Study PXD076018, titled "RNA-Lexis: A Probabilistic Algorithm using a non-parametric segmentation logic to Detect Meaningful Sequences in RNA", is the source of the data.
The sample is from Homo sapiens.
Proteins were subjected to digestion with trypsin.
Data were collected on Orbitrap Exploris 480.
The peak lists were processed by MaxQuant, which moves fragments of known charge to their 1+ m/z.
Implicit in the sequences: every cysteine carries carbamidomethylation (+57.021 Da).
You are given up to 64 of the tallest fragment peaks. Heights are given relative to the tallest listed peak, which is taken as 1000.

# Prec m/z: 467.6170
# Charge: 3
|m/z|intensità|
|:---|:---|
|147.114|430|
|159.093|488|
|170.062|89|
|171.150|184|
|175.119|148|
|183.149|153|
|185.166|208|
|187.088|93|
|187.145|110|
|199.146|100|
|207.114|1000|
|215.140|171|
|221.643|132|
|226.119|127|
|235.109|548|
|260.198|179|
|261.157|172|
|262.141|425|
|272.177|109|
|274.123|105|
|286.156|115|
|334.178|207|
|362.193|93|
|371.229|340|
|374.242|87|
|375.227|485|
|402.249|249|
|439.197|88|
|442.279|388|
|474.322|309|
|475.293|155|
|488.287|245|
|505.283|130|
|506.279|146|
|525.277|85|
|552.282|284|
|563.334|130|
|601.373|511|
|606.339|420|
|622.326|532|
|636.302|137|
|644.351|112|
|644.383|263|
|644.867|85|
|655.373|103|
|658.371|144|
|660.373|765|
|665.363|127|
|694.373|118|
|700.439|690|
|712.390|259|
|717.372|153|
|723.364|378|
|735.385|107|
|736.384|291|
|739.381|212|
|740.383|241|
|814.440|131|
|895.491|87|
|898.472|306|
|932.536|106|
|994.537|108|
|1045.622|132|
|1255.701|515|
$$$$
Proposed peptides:
#1 LNKLEDTITLIK (very likely, 90%)
Formula: C63H113N15O20; Mass error: +0.4 ppm; Cleavages seen: 8 of 11; Source protein: Protein arginine N-methyltransferase 3 (PRMT3, O60678); Species: Homo sapiens; Residues whose order the peaks leave open: N2-K3, D6-T7, I8-T9
Matched peaks:
m/z 147.114: y_1
m/z 187.145: y_3^2+
m/z 260.198: y_2
m/z 402.249: y_7^2+
m/z 506.279: b_9-17^2+
m/z 644.383: y_11^2+
m/z 814.440: b_7
m/z 932.536: y_8
m/z 1045.622: y_9